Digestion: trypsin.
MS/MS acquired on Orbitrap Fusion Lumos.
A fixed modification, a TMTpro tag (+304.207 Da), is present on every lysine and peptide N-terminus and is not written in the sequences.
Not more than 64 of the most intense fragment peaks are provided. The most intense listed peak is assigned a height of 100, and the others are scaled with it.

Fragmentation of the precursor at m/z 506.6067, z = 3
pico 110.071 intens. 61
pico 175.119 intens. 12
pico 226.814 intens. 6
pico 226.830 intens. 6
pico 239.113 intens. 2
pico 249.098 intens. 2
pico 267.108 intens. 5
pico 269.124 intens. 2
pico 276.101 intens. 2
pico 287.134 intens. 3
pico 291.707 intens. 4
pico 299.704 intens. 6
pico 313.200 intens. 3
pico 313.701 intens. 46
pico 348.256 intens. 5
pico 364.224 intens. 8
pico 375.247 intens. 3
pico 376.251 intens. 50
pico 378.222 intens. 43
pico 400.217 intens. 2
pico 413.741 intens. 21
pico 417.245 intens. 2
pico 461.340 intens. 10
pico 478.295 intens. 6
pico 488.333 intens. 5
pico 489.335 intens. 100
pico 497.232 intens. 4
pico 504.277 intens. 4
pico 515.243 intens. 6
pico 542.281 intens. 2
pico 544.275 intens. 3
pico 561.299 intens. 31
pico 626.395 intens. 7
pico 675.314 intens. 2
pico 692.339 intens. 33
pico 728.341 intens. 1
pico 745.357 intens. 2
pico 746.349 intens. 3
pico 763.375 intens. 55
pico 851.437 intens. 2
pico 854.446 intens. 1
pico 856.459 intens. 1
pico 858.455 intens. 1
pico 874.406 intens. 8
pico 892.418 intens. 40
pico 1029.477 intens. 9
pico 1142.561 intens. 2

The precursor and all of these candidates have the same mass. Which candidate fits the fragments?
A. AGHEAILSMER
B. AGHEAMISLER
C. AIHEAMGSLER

Best fit: C

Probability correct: 99%
Labelled peaks: 175.119 is y1; 417.245 is y3; 504.277 is y4; 561.299 is y5; 692.339 is y6; 763.375 is y7; 892.418 is y8; 1029.477 is y9; 515.243 is y9(2+); 1142.561 is y10; 376.251 is b1; 489.335 is b2; 626.395 is b3; 313.701 is b3(2+); 378.222 is b4(2+); 413.741 is b5(2+); 287.134 is y2-NH3; 400.217 is y3-NH3; 544.275 is y5-NH3; 675.314 is y6-NH3; 746.349 is y7-NH3; 874.406 is y8-H2O; 542.281 is b8-H2O(2+); 348.256 is a1; 461.340 is a2; 239.113 is int HE-CO; 249.098 is int HE-H2O; 267.108 is int HE; 276.101 is int MGS; 110.071 is imm H